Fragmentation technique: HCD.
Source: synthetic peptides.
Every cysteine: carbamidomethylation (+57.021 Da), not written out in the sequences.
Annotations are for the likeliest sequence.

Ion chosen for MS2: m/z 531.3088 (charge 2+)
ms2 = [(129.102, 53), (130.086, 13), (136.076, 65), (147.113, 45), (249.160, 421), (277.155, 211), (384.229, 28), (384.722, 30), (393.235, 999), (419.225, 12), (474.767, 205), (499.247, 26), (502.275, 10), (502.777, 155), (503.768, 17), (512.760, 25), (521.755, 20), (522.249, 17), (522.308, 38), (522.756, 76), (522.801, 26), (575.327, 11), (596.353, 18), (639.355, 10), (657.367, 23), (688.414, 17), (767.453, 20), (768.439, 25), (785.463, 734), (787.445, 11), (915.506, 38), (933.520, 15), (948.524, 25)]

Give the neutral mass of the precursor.
1060.603 Da, found by subtracting 1.00728 from the m/z and multiplying the difference by 2.

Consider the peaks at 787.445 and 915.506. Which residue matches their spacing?
Here the gap is 128.061, a match for glutamine (Q) with its residue mass of 128.059.

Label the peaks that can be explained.
m/z 129.102: y1-H2O
m/z 130.086: y1-NH3
m/z 136.076: Imm-Y
m/z 147.113: y1
m/z 249.160: a2
m/z 277.155: b2
m/z 384.229: y7-H2O++
m/z 384.722: y7-NH3++
m/z 393.235: y7++
m/z 419.225: y4
m/z 474.767: y8++
m/z 522.308: p-H2O++
m/z 522.801: p-NH3++
m/z 575.327: y5
m/z 639.355: internal PLRGSQ
m/z 688.414: y6
m/z 767.453: y7-H2O
m/z 768.439: y7-NH3
m/z 785.463: y7
m/z 787.445: b7
m/z 915.506: b8
m/z 948.524: y8

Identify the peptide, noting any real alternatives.
1. IYPLRGSQK [confident]

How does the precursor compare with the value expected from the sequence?
Against the calculated m/z of 531.3087, the error is +0.1 ppm.

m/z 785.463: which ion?
At m/z 785.463: y7, corresponding to the last 7 residues (PLRGSQK), charge 1+.

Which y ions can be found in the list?
y1, y4, y5, y6, y7 and y8.